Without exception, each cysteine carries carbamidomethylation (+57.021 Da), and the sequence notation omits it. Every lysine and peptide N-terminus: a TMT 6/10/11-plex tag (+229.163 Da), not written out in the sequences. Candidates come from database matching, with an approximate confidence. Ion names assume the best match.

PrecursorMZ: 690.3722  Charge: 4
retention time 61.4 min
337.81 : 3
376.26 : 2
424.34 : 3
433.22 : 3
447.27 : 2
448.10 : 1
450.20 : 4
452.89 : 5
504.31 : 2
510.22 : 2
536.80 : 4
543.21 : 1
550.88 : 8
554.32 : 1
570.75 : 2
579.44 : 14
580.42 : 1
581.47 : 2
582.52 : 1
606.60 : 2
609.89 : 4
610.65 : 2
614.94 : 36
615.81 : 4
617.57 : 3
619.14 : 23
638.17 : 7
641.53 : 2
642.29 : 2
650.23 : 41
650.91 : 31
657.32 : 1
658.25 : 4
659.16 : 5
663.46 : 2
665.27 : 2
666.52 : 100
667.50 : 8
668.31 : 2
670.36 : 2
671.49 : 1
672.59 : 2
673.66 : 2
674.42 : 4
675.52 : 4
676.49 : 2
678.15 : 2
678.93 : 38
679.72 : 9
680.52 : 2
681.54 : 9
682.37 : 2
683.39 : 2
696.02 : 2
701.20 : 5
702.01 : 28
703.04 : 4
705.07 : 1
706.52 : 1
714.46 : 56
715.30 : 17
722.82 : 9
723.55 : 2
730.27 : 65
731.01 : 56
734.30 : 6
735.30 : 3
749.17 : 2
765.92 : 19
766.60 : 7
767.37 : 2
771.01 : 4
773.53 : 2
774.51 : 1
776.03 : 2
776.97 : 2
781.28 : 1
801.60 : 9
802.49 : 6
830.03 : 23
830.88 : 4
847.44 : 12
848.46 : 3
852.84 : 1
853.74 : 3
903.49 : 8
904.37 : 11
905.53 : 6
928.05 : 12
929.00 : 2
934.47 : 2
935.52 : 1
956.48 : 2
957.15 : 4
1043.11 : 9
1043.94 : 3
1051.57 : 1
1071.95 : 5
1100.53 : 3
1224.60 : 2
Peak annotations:
433.22 → y2 +GK
504.31 → y3 +A
617.57 → y4 +P(ox)
674.42 → y5 +G
666.52 → y12(2+)
702.01 → y13(2+) +A
730.27 → y14(2+) +G
765.92 → y15(2+) +A
801.60 → y16(2+) +A
830.03 → y17(2+) +G
928.05 → y19(2+) +PV
619.14 → y19(3+)
450.20 → b2 +GY
734.30 → b5 +P(ox)GN
847.44 → b6 +I
904.37 → b7 +G
1100.53 → b9 +PV
550.88 → b9(2+)
579.44 → b10(2+) +G
614.94 → b11(2+) +A
678.93 → b13(2+) +AG
714.46 → b14(2+) +A
1043.11 → b21(2+)
735.30 → b5 M+1
848.46 → b6 M+1
905.53 → b7 M+1
Peptide: GYP(ox)GNIGPVGAAGAP(ox)GPHGPVGP(ox)AGK
Certainty: fair, 70%

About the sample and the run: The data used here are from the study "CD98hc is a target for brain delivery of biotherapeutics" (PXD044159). Origin (species): Homo sapiens. Enzymatic digestion was performed using trypsin. Instrument and fragmentation method: Orbitrap Fusion, CID. MS2 resolution: low (0.5 m/z tolerance).